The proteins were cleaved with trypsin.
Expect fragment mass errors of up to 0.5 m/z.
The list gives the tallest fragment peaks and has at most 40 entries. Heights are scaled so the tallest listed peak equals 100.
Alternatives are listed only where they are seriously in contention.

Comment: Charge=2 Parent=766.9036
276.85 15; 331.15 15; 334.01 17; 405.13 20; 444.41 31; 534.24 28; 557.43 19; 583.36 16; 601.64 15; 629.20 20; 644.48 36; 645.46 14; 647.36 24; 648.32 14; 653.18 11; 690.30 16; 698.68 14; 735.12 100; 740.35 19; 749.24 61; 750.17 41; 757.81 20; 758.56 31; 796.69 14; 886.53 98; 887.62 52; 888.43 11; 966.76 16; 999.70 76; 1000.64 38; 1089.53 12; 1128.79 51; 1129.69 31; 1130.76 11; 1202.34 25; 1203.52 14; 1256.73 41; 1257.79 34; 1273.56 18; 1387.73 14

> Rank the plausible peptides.
  M(ox)EGAEINQSLLALK 0.99

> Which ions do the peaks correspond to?
| m/z | ion |
|---|---|
| 886.53 | y(8) |
| 999.70 | y(9) |
| 887.62 | y(8) iso1 |
| 1128.79 | y(10) |
| 1256.73 | y(12) |
| 1000.64 | y(9) iso1 |
| 644.48 | y(6) |
| 1257.79 | y(12) iso1 |
| 1129.69 | y(10) iso1 |
| 444.41 | y(4) |
| 534.24 | b(5) |
| 647.36 | b(6) |
| 757.81 | precursor-H2O²⁺ |
| 629.20 | b(6)-H2O or y(12)²⁺ |
| 405.13 | b(4) |
| 557.43 | y(5) |
| 1273.56 | b(12) |
| 334.01 | b(3) |
| 331.15 | y(3) |
| 645.46 | y(6) iso1 |
| 1089.53 | b(10) |

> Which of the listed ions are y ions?
y3, y4, y5, y6, y8, y9, y10 and y12.

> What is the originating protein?
Kinesin-like protein KIF24 (KIF24, Q5T7B8), residues 470 to 483.

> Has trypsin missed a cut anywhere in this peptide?
Zero missed sites.

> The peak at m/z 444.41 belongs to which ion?
The m/z 444.41 peak is y(4), meaning the last 4 residues (LALK), charge 1+.